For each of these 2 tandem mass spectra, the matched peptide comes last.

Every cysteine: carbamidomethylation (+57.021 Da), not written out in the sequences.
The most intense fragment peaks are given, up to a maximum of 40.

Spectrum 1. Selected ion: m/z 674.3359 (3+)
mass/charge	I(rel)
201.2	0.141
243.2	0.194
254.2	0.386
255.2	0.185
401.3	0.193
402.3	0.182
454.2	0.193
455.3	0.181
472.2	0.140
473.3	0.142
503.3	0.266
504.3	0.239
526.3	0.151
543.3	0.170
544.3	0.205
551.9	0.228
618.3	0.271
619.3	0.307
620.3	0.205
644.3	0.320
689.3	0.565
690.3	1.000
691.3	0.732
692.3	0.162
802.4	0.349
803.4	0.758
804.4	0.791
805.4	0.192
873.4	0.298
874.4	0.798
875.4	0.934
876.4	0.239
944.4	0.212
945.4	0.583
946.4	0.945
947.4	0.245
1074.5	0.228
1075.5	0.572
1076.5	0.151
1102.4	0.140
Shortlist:
* CKQ[Deamidated]LICDPSYIPDRVR (95%)
Modifications: deamidation on Q3; From protein: Rab GDP dissociation inhibitor alpha (GDI1, P31150)
Ion assignments: 690.3 (b11++) | 874.4 (b14++) | 804.4 (b6) | 689.3 (y11++) | 802.4 (y13++) | 644.3 (b5) | 503.3 (y8++ or a4) | 551.9 (y9++) | 805.4 (b6 isotope) | 1102.4 (y9)

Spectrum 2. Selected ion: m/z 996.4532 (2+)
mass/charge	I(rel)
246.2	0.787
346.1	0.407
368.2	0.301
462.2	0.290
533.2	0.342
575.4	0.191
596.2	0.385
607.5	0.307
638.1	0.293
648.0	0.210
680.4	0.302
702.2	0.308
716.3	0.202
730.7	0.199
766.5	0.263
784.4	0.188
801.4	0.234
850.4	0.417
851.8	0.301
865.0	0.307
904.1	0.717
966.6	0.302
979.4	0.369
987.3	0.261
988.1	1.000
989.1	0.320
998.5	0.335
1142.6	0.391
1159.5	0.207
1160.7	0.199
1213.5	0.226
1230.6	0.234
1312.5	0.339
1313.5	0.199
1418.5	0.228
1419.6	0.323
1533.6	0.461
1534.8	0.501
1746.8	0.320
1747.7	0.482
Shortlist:
* ANCIDSTASAEAVFASEVK with a sodium ion in place of a proton (+21.982 Da); the site is not settled (90%)
From protein: rRNA 2'-O-methyltransferase fibrillarin (FBL, P22087)
Ion assignments: 246.2 (y2) | 904.1 (y17++) | 1534.8 (y15 isotope) | 1533.6 (y15) | 850.4 (y8) | 346.1 (b3) | 1142.6 (b11) | 533.2 (y5) | 1312.5 (b13) | 1746.8 (b17) | 680.4 (y6) | 462.2 (y4) | 987.3 (prec-H2O++) | 1230.6 (y12) | 1418.5 (y14) | 1213.5 (b12) | 1159.5 (y11) | 1313.5 (b13 isotope)

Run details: The material is from Homo sapiens. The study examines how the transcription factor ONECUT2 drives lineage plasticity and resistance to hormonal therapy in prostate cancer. Experimental condition: treatment: Myc-Trap pull-down (bait ONECUT2-myc); extract: Myc-Trap immunoprecipitate, in-gel tryptic digest. Proteolysis: trypsin. The instrument used was Orbitrap Fusion Lumos. Expect fragment mass errors of up to 0.5 m/z.